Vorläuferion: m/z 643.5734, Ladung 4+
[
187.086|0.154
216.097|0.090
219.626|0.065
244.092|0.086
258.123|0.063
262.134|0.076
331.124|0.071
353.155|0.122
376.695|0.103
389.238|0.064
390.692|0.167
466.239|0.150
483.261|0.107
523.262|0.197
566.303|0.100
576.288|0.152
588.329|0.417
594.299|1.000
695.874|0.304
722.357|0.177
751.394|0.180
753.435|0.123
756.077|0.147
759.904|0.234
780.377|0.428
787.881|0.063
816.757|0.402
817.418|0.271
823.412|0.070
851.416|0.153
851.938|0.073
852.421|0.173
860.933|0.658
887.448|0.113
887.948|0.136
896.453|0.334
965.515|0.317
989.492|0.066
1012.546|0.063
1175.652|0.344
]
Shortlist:
1. HSQIGAWASDQSQPLPDRHALEK (99%)
Modified residues: none; Elemental formula: C111H171N35O36; Calculated mass: 2570.2626 Da; Precursor mass error: +0.7 ppm; Matched intensity: 81%; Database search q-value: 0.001; Protein's organism: Caulobacter vibrioides; Order taken from the database: H1-Q3, S12-Q13, P14-L15, P16-D17, R18-A20, L21-K23
Peak identities: internal-SQ (216.097) | internal-DQ (244.092) | internal-AW (258.123) | b5^2 (262.134) | internal-SDQ (331.124) | b3 (353.155) | y3 (389.238) | b7^2 (390.692) | b4 (466.239) | y8^2 (483.261) | b5 (523.262) | a6 (566.303) | b6-H2O (576.288) | y10^2 (588.329) | b6 (594.299) | y12^2 (695.874) | y13-NH3^2 (751.394) | y6 (753.435) | y13^2 (759.904) | b7 (780.377) | y14^2 (817.418) | b8 (851.416) | y15^2 (860.933) | y16-H2O^2 (887.448) | y16-H2O^2 iso1 (887.948) | y16^2 (896.453) | y8 (965.515) | y17^2 (989.492) | y10 (1175.652)

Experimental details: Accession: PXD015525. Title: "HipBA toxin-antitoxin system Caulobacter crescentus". The biological source of the sample is Caulobacter vibrioides NA1000. Sample details: strain: NA1000; material: cells; genotype: wild type; time: exponential phase; medium: PYE; extract: SCX fraction, IMAC phosphopeptide enrichment. The digestion used trypsin. MS instrument: Q Exactive | fragmentation: HCD.